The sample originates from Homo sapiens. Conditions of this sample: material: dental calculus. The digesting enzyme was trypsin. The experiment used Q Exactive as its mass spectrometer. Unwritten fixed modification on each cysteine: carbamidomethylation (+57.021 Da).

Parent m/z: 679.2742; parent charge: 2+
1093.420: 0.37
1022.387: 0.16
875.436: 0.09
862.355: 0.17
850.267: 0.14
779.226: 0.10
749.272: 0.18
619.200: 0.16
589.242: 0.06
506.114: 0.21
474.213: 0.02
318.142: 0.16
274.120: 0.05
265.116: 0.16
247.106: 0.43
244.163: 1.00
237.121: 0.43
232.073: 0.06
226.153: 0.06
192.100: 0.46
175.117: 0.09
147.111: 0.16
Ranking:
* YTACLCDDN(+0.98)PK [98%]
Theoretical neutral mass: 1356.5326 Da; Mass error: +0.9 ppm; Taxon: Homo sapiens; Measured neutral mass: 1356.534 Da; Residues whose order the peaks leave open: Y1-T2, D8-N9
Peak annotations: {"147.111": "y_1", "244.163": "y_2", "474.213": "y_4", "589.242": "y_5", "749.272": "y_6", "862.355": "y_7", "1022.387": "y_8", "1093.420": "y_9", "265.116": "b_2", "226.153": "y_2-H2O", "247.106": "b_2-H2O", "318.142": "b_3-H2O", "237.121": "a_2", "232.073": "AC internal", "274.120": "CL internal", "506.114": "CDDN(+0.98) internal"}